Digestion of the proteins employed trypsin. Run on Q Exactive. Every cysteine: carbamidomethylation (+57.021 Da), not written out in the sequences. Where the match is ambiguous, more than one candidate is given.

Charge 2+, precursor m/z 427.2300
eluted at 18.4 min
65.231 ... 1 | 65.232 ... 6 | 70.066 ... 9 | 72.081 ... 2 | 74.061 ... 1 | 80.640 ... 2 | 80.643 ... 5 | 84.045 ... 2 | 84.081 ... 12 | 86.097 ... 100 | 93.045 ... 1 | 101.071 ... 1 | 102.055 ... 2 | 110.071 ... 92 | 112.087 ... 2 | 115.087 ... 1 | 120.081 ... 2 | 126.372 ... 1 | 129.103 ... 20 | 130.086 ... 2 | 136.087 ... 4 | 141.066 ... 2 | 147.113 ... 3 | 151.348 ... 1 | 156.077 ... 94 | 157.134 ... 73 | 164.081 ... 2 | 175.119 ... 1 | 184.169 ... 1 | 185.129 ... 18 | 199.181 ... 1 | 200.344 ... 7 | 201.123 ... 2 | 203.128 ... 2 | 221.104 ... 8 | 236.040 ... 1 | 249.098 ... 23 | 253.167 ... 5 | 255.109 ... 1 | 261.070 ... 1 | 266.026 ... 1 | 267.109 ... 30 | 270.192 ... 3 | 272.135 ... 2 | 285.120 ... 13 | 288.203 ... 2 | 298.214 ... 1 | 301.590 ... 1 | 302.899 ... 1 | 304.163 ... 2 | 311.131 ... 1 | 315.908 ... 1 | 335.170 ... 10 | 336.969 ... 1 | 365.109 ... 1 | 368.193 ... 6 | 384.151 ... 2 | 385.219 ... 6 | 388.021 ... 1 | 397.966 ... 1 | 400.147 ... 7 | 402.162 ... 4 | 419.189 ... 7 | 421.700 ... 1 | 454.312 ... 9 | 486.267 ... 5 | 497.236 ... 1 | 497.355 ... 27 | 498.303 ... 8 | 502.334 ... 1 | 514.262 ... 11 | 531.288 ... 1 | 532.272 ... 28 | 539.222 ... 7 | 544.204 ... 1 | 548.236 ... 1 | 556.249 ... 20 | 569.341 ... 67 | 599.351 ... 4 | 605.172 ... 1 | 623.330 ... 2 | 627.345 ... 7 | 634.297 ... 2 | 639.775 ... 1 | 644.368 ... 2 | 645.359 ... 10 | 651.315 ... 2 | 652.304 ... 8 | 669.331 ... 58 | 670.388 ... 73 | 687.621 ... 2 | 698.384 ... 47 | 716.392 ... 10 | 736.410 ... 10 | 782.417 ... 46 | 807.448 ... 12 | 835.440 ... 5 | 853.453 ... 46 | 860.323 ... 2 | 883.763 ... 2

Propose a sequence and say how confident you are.
* ALIRDEH (very high)

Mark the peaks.
156.077  y1
285.120  y2
400.147  y3
556.249  y4
669.331  y5
335.170  y5^2+
782.417  y6
185.129  b2
298.214  b3
454.312  b4
569.341  b5
698.384  b6
267.109  y2-H2O
539.222  y4-NH3
651.315  y5-H2O
652.304  y5-NH3
157.134  a2
670.388  a6
853.453  p
270.192  IR internal
272.135  RD internal
385.219  IRD internal
498.303  LIRD internal
514.262  IRDE internal
84.045  immonium E-H2O
86.097  immonium L/I
102.055  immonium E
110.071  immonium H
112.087  immonium R-NH3